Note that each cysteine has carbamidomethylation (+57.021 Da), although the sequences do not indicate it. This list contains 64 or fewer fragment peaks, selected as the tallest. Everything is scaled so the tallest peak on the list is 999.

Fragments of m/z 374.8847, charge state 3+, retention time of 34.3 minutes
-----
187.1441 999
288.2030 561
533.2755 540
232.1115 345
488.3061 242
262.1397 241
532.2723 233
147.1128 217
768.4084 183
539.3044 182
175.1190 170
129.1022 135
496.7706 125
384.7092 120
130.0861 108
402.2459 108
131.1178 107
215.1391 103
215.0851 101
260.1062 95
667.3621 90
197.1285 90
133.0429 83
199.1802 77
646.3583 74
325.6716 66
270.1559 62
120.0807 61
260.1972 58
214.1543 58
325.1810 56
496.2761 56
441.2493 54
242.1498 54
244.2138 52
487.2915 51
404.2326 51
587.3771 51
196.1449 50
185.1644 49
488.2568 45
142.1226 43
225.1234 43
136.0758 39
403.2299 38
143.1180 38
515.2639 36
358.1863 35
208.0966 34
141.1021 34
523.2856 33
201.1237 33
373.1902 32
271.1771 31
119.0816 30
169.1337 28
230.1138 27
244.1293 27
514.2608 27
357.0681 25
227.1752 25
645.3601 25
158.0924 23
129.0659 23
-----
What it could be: {"LQITQHNIR": "99%"}
Mods: none | Precursor error: +1.5 ppm | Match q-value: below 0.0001 | Protein's organism: Entamoeba histolytica | Measured neutral mass: 1121.632 Da
Peak assignments:
288.2030	y2
768.4084	y6
539.3044	y4
175.1190	y1
496.7706	y8-NH3++
384.7092	y6++
402.2459	y3
667.3621	y5
325.6716	y5-NH3++
270.1559	y4++
214.1543	a2
496.2761	y8-H2O++
441.2493	y7++
242.1498	b2
225.1234	b2-NH3
271.1771	y2-NH3
158.0924	y1-NH3

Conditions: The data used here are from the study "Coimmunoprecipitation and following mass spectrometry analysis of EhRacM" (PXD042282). Sample species: Entamoeba histolytica HM-1:IMSS. Experimental condition: strain: HM-1:IMSS; material: trophozoites; genotype: HA-EhRacM overexpression; treatment: DSP crosslinking; medium: BIS medium; extract: anti-HA co-immunoprecipitation eluate. Proteolytic enzyme: trypsin. MS used: Orbitrap Fusion Lumos.